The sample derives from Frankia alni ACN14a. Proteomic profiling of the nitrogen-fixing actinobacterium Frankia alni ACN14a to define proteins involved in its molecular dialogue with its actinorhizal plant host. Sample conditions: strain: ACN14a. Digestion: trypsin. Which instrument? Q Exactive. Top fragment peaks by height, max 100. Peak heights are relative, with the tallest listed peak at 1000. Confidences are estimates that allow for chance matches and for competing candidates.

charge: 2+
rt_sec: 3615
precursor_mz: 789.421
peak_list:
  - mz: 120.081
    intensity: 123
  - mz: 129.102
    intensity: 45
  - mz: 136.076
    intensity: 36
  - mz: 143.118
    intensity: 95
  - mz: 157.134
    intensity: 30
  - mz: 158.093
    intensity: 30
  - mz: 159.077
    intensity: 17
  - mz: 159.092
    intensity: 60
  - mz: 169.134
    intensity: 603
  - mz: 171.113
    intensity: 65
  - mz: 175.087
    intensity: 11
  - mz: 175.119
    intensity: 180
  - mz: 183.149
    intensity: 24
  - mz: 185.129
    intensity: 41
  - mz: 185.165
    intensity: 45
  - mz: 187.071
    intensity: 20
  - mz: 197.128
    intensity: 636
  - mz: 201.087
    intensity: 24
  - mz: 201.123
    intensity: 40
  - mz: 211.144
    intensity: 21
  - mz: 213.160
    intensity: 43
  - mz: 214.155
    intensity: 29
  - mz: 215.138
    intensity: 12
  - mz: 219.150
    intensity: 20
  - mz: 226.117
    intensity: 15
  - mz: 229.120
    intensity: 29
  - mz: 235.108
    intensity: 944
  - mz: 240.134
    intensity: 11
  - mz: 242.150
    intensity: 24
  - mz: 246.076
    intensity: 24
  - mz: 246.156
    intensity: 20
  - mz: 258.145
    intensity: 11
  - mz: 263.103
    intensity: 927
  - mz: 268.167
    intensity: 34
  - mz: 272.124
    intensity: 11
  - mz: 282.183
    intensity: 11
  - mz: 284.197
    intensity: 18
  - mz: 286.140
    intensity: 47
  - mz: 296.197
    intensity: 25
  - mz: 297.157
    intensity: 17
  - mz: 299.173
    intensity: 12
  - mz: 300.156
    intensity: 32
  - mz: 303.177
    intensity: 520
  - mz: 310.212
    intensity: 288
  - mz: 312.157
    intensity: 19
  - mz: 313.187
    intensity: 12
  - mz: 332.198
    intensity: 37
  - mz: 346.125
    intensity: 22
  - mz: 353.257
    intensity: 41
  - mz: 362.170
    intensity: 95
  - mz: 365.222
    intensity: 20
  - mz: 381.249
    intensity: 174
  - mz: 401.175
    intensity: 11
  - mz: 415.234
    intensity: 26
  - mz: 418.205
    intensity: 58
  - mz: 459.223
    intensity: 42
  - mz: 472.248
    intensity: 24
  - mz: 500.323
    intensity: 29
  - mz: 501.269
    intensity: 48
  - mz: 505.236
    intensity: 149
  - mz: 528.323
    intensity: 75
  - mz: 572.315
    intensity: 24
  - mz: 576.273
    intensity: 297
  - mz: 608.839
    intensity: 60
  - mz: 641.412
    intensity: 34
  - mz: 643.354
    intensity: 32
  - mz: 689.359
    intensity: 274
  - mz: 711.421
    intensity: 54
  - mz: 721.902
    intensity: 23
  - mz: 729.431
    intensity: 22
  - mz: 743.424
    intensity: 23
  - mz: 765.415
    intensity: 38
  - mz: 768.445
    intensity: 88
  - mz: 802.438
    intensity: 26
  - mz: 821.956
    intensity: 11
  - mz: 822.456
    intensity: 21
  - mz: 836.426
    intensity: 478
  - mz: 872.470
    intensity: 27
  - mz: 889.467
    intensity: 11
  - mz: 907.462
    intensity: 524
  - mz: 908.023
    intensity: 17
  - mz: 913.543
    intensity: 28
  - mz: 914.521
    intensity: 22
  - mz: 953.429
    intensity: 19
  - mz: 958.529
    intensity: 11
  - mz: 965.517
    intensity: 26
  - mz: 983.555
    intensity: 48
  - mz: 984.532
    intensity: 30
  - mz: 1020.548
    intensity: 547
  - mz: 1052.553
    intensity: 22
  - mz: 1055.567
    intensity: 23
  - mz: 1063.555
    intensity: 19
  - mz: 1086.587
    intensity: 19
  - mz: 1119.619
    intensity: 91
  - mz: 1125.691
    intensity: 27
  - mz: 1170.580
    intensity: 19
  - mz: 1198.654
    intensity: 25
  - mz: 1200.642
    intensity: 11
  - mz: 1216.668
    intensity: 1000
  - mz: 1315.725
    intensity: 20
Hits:
- DFVPVLAFLASDGAR (firm)
Modified residues: none | Elemental formula: C73H112N18O21 | Calculated mass: 1576.8249 Da | Matched intensity: 82% | Bonds covered: 13 of 14 | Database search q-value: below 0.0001 | From protein: Short-chain dehydrogenase/reductase (FRAAL3241, Q0RKS0) | Residues: 223-237 | Observed mass: 1576.827 Da | Order not shown by the fragments: D1-F2
Peak identities: y1+ 175.119; y2+ 246.156; y3+ 303.177; y4+ 418.205; y5+ 505.236; y6+ 576.273; y7+ 689.359; y8+ 836.426; y9+ 907.462; y10+ 1020.548; y11+ 1119.619; y12+ 1216.668; y12++ 608.839; y13+ 1315.725; b2+ 263.103; b3+ 362.170; b4+ 459.223; y1-NH3+ 158.093; y4-NH3+ 401.175; y12-H2O+ 1198.654; a2+ 235.108; LA-CO internal 157.134; AS internal 159.077; VP-CO internal 169.134; LA internal 185.129; VL-CO internal 185.165; VP internal 197.128; VL internal 213.160; VLA internal 284.197; VPV internal 296.197; PVL internal 310.212; LAF internal 332.198; PVLA internal 381.249; immonium F 120.081